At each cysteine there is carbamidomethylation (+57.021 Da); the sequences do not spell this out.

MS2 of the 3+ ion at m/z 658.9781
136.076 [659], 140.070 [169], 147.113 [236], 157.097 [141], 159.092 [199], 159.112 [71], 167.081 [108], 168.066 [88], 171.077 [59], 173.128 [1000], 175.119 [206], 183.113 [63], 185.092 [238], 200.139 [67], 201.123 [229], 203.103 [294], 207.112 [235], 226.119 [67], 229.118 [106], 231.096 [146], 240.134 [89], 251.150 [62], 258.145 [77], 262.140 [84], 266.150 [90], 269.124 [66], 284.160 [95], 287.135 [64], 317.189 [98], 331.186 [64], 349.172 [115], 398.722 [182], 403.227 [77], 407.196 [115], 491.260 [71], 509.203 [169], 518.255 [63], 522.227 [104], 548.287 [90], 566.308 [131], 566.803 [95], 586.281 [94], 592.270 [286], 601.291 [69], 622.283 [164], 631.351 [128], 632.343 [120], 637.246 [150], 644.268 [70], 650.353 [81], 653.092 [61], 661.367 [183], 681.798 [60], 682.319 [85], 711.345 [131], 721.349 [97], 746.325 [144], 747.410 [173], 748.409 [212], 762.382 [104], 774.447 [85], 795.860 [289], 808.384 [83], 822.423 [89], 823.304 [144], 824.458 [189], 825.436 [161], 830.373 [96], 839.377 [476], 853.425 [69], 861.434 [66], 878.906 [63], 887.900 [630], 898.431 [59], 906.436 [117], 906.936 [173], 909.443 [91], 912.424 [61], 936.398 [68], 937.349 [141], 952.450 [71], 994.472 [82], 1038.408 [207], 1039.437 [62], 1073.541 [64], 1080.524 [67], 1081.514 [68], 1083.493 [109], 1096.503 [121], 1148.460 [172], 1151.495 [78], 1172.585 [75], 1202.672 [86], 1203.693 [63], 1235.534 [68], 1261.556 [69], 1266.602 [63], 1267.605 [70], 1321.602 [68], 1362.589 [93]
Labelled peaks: -
ID: unknown

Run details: Material from Mus musculus was analysed. The protease here was trypsin. Which instrument and fragmentation? Q Exactive HF and HCD.